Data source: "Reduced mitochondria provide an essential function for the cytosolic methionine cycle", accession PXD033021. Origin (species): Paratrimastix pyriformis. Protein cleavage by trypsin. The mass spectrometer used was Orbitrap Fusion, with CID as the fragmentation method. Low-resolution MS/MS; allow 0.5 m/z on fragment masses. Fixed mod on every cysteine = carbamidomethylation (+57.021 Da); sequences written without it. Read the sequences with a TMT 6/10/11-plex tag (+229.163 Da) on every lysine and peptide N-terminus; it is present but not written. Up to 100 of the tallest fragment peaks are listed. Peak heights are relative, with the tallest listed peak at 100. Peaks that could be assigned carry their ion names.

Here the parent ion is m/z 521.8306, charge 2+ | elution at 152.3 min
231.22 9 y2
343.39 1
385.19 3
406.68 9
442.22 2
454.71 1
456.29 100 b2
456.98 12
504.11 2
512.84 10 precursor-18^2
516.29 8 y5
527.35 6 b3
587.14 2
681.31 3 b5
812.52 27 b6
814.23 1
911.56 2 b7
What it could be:
  ILAPGMVL - almost certain
Modified residues: only the fixed ones
Matched intensity: 83%
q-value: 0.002
Neutral mass: 1041.647 Da
Termini: one end was not made by the enzyme
Residues whose order the peaks leave open: I1-L2, P4-G5